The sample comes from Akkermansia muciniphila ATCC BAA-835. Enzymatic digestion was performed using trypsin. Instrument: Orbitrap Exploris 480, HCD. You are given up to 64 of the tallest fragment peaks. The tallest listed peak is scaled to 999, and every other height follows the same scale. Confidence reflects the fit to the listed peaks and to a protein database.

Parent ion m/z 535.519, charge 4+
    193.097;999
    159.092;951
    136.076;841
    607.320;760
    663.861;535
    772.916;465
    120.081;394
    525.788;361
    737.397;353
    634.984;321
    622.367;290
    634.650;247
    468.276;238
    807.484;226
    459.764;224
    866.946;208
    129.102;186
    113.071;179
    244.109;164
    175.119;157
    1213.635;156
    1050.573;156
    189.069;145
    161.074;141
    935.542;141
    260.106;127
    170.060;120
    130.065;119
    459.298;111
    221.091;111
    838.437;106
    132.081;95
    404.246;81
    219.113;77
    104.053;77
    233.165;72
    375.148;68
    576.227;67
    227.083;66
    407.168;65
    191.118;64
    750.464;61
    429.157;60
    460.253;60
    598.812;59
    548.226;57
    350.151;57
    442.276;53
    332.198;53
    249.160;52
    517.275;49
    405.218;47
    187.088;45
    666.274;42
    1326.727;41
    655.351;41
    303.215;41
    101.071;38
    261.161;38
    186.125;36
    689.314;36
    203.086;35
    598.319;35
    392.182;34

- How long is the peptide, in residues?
  18 residues long.

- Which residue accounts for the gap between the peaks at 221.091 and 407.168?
  The two peaks differ by 186.077; this matches tryptophan (W), residue mass 186.079.

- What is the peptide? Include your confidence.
  GYWGMAFLYDQGKYGVKR (secure)

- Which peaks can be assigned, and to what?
  101.071: immonium Q | 104.053: immonium M | 120.081: immonium F | 136.076: immonium Y | 159.092: immonium W | 161.074: internal GM-CO | 175.119: y1 | 186.125: internal GK | 189.069: internal GM | 191.118: internal AF-CO | 193.097: a2 | 203.086: internal MA | 219.113: internal AF | 221.091: b2 | 233.165: internal FL-CO | 244.109: internal WG | 260.106: internal GMA | 261.161: internal FL | 303.215: y2 | 332.198: internal AFL | 350.151: internal YW | 375.148: internal WGM | 392.182: internal LYD | 404.246: y7^2 | 405.218: y10^3 | 407.168: b3 | 442.276: y4-NH3 | 459.764: y8-NH3^2 | 468.276: y8^2 | 517.275: y9-NH3^2 | 525.788: y9^2 | 598.319: y10-H2O^2 | 598.812: y10-NH3^2 | 607.320: y10^2 | 622.367: y5 | 655.351: y11-NH3^2 | 663.861: y11^2 | 666.274: b6 | 737.397: y12^2 | 750.464: y6 | 772.916: y13^2 | 807.484: y7 | 838.437: y14^2 | 866.946: y15^2 | 935.542: y8 | 1050.573: y9 | 1213.635: y10 | 1326.727: y11

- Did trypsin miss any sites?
  2 skipped, after K13 and K17.